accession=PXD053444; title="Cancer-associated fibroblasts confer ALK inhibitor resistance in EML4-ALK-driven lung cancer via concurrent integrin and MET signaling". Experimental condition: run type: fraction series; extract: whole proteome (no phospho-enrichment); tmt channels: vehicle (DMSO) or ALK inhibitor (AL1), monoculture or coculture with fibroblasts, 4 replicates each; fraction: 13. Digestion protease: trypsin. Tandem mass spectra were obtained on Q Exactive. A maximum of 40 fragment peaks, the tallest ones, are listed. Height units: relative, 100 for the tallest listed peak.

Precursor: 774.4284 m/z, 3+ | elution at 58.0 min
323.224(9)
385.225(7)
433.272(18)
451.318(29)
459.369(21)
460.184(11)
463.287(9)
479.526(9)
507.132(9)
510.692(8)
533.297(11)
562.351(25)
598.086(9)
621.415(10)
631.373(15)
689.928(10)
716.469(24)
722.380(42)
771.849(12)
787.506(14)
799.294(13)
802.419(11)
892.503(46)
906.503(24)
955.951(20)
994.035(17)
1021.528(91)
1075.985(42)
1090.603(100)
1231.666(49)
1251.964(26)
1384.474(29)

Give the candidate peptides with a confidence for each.
[TMTpro]-SAVC[Carbamidomethyl]IADPLPTPSQEK[TMTpro] - 0.99

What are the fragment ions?
  451.318 y1
  460.184 internal C[Carbamidomethyl]IAD
  463.287 b2
  562.351 b3
  722.380 b4
  892.503 y5
  906.503 b6
  1021.528 b7
  1090.603 y7
  1231.666 b9